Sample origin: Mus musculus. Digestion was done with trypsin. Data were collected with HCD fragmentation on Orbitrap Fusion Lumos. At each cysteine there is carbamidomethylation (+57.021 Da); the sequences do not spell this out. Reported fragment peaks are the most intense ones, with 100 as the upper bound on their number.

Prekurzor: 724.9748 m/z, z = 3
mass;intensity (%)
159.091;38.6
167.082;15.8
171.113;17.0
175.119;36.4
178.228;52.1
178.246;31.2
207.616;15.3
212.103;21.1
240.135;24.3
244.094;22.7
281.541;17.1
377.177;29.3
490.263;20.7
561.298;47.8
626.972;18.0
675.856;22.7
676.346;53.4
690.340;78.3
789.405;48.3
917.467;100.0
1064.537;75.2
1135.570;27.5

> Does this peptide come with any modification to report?
No reportable modification.

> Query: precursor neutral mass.
With 1.00728 as the proton mass, (m/z − 1.00728) × 3 = 2171.903 Da.

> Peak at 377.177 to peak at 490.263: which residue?
The spacing of 113.086 matches leucine or isoleucine (L/I), whose residue mass is 113.084.

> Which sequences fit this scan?
1. DQGSCGSCWAFGAVEAISDR (almost certain)

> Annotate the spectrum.
159.091	immonium W
171.113	int. AV
175.119	y1
244.094	b2
377.177	y3
490.263	y4
561.298	y5
690.340	y6
789.405	y7
917.467	y9
1064.537	y10
1135.570	y11